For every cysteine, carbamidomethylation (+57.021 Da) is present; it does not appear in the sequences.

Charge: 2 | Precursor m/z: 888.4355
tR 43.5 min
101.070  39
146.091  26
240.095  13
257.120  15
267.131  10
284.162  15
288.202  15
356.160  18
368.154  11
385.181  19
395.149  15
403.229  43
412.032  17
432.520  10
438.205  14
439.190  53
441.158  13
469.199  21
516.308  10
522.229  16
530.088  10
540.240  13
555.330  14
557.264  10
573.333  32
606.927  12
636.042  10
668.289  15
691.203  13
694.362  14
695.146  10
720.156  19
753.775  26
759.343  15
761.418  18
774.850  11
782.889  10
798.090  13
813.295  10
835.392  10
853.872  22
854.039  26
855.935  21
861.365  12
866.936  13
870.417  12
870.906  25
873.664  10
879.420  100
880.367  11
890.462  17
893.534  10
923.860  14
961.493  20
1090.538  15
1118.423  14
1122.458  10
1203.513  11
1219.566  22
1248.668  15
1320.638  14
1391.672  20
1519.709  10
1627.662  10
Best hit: QQQATEEAESTGLLDR
Probability correct: 90%
Calculated mass: 1774.8333 Da
Precursor error: +13.0 ppm
Share of listed intensity explained: 49%
Bond coverage: 11 of 15
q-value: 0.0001
Source protein: Permease (HFX_2117, I3R6E8)
Measured neutral mass: 1774.856 Da
Peak assignments:
- precursor-H2O++, 879.420
- b4-NH3, 439.190
- y3, 403.229
- a1, 101.070
- y5, 573.333
- y11, 1219.566
- y13, 1391.672
- y9, 961.493
- b3, 385.181
- y7, 761.418
- y8, 890.462
- y10, 1090.538
- b2, 257.120
- b6-H2O, 668.289
- y5-H2O, 555.330
- b4-H2O, 438.205
- y12, 1320.638
- b2-NH3, 240.095
- b5-NH3, 540.240
- b3-NH3, 368.154
- b11, 1203.513
- y14, 1519.709
- b5, 557.264
- y4, 516.308

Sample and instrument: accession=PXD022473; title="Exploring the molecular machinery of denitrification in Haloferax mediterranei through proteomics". The origin of the sample is Haloferax mediterranei ATCC 33500. Conditions of this sample: strain: R-4 (ATCC 33500); material: membrane fraction (detergent micelles); genotype: wild type; treatment: anaerobic with 50 mM nitrate (denitrifying); time: 6 days anaerobic incubation; medium: 20% salt water with 0.5% yeast extract; extract: Triton X-100 solubilised membrane proteins; method: reversed-phase peptide LC, positive ESI QTOF, Auto MS/MS. The proteins underwent trypsin digestion. Precursors were fragmented using CID.